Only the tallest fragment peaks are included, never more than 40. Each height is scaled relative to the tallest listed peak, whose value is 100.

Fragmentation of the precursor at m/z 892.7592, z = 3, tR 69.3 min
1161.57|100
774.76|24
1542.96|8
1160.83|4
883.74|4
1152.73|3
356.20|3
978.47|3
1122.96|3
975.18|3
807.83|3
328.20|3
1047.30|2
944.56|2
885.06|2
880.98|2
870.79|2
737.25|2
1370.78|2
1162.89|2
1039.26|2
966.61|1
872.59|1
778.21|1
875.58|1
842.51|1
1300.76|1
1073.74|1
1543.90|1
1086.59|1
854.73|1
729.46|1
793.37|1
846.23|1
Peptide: AAGGVPFEFNTIGVDDGIIMGHDGMR
Estimated probability: 0.60
Runners-up: none close
Observed mass: 2675.256 Da
Peak identities:
774.76: y21+++
1160.83: y21++
356.20: b5
807.83: y22+++
328.20: a5

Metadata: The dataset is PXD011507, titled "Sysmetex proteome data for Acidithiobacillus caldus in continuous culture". Sample origin: Acidithiobacillus caldus. Proteolysis: trypsin. Instrument: LTQ Orbitrap Elite, CID. MS2 resolution: low (0.5 m/z tolerance).